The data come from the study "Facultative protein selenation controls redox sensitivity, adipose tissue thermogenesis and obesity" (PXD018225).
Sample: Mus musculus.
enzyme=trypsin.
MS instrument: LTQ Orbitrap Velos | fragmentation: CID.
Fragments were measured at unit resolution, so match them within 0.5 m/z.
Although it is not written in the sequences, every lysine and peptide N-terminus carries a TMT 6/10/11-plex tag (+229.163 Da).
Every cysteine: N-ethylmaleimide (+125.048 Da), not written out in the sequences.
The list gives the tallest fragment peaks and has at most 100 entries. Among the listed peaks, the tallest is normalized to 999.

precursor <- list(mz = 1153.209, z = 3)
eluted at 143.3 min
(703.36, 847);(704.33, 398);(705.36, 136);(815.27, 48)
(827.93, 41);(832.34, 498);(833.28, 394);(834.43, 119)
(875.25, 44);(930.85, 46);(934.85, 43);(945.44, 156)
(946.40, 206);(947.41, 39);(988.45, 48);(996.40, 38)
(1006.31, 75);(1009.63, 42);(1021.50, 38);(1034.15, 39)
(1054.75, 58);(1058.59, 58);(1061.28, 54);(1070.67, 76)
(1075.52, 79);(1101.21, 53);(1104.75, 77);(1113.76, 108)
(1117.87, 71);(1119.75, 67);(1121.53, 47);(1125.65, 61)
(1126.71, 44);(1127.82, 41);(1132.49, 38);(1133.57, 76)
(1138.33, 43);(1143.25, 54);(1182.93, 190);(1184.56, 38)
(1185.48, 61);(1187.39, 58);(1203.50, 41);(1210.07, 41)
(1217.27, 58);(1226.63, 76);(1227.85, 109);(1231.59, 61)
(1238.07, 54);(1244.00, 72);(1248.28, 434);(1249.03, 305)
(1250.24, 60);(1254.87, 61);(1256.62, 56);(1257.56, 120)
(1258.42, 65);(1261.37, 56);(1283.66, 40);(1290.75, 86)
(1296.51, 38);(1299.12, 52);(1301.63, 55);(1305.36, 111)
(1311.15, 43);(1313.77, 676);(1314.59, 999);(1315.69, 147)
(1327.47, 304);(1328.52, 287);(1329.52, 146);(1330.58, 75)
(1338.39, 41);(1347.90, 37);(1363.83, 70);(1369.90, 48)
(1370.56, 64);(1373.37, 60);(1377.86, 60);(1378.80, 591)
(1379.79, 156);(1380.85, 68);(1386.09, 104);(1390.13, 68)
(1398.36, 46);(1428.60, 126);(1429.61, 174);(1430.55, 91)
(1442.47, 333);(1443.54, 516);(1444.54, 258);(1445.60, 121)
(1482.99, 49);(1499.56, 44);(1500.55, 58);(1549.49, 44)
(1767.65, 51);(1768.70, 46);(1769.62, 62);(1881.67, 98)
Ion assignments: y6 = 703.36 | b21++ = 1313.77 | y7 = 832.34 | b20-H2O++ = 1248.28 | y6 M+1 = 704.33 | b10 = 1442.47 | b9 = 1327.47 | b9 M+1 = 1328.52 | y8 = 945.44 | b20++ = 1257.56 | b17++ = 1113.76 | y22++ = 1231.59 | b7 = 1125.65 | y9 = 1058.59 | b8 = 1256.62 | y12-H2O = 1301.63 | b13 = 1767.65 | b13 M+1 = 1768.70 | b7 M+1 = 1126.71
Putative peptide: TQQFFDEMADPDLLEESSSLLEPNEMGR
Confidence: 0.90
Chemical formula: C145[13C]4H230N35[15N]O54S2
Calculated mass: 3456.5904 Da
Intensity explained: 35%
Cleavages seen: 11 of 27
Precursor neutral mass: 3456.605 Da
Stretches of unproven order: T1-D6, P11-L13, L14-S17, P23-R28